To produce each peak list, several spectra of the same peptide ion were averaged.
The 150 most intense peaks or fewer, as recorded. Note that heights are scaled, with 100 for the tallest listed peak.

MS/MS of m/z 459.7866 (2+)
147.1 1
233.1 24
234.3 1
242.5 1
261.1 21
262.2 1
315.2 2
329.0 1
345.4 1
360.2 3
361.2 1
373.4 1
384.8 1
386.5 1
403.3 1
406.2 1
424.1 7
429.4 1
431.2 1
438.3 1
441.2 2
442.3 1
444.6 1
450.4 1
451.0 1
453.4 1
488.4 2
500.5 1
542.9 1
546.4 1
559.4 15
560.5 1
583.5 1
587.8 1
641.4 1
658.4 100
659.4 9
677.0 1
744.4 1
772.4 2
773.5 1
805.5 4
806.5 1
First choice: LFVADLIK, 99%
PTMs: none
Molecular formula: C45H75N9O11
Monoisotopic mass: 917.5586 Da
Share of listed intensity explained: 83%
Cleavages seen: 3 of 7
Protein match: Uncharacterized methyltransferase C1347.09 (SPBC1347.09, O94628)
Residues: 183-190
Stretches of unproven order: A4-K8
Interpreted peaks: 233.1 = a2, 261.1 = b2, 360.2 = b3, 361.2 = b3 isotope, 559.4 = y5, 560.5 = y5 isotope, 658.4 = y6, 805.5 = y7, 806.5 = y7 isotope

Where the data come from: In terms of species, the sample is from Schizosaccharomyces pombe. The fragmentation method was CID. Fragments were measured at unit resolution, so match them within 0.5 m/z.